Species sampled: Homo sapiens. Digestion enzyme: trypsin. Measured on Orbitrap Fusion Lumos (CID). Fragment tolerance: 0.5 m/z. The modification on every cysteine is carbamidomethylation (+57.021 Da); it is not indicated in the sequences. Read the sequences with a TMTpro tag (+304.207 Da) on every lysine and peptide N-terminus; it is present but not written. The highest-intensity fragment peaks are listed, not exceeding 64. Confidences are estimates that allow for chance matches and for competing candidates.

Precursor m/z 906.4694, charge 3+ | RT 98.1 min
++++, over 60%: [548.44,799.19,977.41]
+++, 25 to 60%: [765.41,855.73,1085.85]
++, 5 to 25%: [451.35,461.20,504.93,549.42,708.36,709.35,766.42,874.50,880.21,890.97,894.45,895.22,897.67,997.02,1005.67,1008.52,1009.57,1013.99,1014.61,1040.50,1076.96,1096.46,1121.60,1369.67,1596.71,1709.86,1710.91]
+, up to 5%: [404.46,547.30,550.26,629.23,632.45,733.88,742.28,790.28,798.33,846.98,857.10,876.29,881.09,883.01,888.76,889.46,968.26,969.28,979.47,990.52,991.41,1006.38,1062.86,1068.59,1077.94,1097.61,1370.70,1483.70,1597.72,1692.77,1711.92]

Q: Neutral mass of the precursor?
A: Taking the proton mass 1.00728 off the m/z and then multiplying by 3 gives 2716.386 Da.

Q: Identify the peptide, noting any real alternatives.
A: VNNTFSECLNLINEGCPK, 99%

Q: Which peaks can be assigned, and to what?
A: 451.35 y1 | 548.44 y2 | 708.36 y3 | 765.41 y4 | 894.45 y5 | 1008.52 y6 | 504.93 y6++ | 1121.60 y7 | 632.45 b3 | 1096.46 b7 | 1369.67 b9 | 1483.70 b10 | 742.28 b10++ | 1596.71 b11 | 799.19 b11++ | 1709.86 b12 | 855.73 b12++ | 977.41 b14++ | 1005.67 b15++ | 1085.85 b16++ | 990.52 y6-H2O | 1068.59 a7 | 1076.96 b16-H2O++ or b16-NH3++ | 549.42 y2 13C | 709.35 y3 13C | 766.42 y4 13C | 1009.57 y6 13C | 1097.61 b7 13C | 1370.70 b9 13C | 1597.72 b11 13C | 1710.91 b12 13C

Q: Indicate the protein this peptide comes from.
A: Cytoskeleton-associated protein 2 (CKAP2, Q8WWK9), residues 423 to 440.

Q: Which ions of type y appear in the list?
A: y1, y2, y3, y4, y5, y6 and y7.

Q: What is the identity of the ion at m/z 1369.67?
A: That's b9 at m/z 1369.67, in other words the first 9 residues (VNNTFSECL), charge 1+.

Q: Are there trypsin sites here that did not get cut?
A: Missed cleavages: none.